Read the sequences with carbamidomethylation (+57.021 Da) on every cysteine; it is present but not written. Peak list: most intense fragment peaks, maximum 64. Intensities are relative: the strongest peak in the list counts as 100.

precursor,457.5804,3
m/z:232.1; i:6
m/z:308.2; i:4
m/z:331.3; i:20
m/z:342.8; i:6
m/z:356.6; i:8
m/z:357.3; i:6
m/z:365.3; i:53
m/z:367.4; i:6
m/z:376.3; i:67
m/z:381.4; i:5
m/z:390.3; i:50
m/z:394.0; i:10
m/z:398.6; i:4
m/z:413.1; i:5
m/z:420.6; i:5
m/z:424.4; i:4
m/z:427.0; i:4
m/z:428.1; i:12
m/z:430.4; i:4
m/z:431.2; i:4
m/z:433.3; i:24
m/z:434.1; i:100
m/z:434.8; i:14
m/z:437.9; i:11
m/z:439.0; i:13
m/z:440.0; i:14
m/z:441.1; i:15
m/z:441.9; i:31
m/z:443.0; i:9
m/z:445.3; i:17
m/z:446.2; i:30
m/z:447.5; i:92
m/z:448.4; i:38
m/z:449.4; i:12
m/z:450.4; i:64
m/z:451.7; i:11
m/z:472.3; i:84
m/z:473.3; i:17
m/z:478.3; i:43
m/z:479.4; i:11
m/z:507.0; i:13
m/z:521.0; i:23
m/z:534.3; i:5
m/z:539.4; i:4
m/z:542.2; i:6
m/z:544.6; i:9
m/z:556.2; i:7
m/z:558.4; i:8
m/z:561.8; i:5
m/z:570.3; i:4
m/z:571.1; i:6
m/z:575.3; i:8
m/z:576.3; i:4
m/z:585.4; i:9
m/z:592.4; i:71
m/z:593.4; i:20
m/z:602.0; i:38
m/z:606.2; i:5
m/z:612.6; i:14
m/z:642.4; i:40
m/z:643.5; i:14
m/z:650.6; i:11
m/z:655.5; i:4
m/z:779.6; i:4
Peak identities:
232.1 → y2
331.3 → y3
478.3 → y4
592.4 → y5
365.3 → y6^2+
394.0 → y7^2+
450.4 → y8^2+
558.4 → y10^2+
357.3 → b3
472.3 → b4
585.4 → b5
642.4 → b6
779.6 → b7
390.3 → b7^2+
447.5 → b8^2+
521.0 → b9^2+
570.3 → b10^2+
575.3 → y5-NH3
451.7 → parent-H2O^3+
473.3 → b4 13C
479.4 → y4 13C
576.3 → y5-NH3 13C
593.4 → y5 13C
643.5 → b6 13C
Suggested sequence: VRTDLGHNFVGR, 0.99
Monoisotopic mass: 1369.7215 Da
Precursor error: -1.5 ppm
Bonds covered: 9 of 11
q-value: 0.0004
Protein match: Cell wall-associated protease (wprA, P54423)
Position in protein: 476-487
Protein's organism: Bacillus subtilis
Residues whose order the peaks leave open: V1-R2, G11-R12

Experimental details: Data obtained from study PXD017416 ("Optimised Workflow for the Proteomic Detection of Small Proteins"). Derived from Bacillus subtilis subsp. subtilis str. 168. Experimental condition: strain: 168 trp+; material: cells (intracellular proteins); extract: Lys-C digest; method: LTQ Orbitrap Elite, CID. The experiment used CID for fragmentation. Fragment tolerance: 0.5 m/z.